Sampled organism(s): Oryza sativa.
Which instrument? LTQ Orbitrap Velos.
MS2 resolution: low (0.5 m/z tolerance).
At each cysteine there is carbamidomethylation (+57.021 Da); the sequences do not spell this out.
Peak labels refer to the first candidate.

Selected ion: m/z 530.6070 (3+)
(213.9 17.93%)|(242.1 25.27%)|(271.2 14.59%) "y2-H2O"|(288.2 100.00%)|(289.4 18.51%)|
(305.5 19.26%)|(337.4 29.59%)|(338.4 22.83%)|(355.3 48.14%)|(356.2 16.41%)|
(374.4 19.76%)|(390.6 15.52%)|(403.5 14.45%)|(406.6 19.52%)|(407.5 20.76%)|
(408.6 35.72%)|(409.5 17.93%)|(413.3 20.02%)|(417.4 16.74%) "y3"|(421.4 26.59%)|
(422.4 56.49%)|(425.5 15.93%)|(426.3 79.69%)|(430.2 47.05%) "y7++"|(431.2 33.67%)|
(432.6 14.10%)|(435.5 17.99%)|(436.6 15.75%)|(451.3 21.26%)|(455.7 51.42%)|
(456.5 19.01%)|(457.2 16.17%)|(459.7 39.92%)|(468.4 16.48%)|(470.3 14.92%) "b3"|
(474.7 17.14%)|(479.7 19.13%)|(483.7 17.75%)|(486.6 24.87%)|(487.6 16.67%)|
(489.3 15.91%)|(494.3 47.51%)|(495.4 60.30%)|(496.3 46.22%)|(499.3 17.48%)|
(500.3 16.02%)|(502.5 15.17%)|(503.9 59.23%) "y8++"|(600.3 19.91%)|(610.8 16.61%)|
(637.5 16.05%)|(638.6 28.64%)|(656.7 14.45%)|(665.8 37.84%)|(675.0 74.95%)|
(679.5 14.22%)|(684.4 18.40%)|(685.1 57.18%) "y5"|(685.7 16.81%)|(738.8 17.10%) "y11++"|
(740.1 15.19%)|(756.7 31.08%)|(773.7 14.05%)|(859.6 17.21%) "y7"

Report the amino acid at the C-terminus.
Arginine [R].

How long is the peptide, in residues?
Its length is 12 residues.

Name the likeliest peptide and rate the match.
LWK(ac)NFSSMHKNR
Confidence: good, 90%
Other candidates: (ac)-LWKNFSSMHKNR (speculative, 5%)